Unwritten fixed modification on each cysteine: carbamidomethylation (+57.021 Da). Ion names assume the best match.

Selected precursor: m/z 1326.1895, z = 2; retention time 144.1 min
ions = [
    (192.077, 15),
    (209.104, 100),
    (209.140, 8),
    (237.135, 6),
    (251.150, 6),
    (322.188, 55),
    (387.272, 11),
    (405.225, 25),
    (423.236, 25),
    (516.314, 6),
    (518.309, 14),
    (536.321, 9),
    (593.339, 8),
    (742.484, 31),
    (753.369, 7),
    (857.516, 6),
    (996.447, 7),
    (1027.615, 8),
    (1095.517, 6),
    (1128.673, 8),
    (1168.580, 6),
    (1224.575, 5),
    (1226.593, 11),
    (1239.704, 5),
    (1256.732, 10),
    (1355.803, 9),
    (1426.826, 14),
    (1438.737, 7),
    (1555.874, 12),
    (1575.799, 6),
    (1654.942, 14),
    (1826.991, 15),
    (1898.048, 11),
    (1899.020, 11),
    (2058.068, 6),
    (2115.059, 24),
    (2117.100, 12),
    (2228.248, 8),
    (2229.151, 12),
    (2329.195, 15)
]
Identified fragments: [(1168.580, "y22^2+"), (1226.593, "y12"), (1438.737, "y14"), (1575.799, "y15")]
Plausible peptides: {"LTTPTYGDLNHLVSATM[Oxidation]SGVTTSLR": "possible"}
Precursor neutral mass: 2650.364 Da

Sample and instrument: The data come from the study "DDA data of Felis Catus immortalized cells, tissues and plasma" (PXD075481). Sample species: Felis catus. Sample details: material: brain tissue; health: healthy. The digest was prepared with trypsin. Peptides were fragmented with HCD and the spectra were recorded on Q Exactive HF.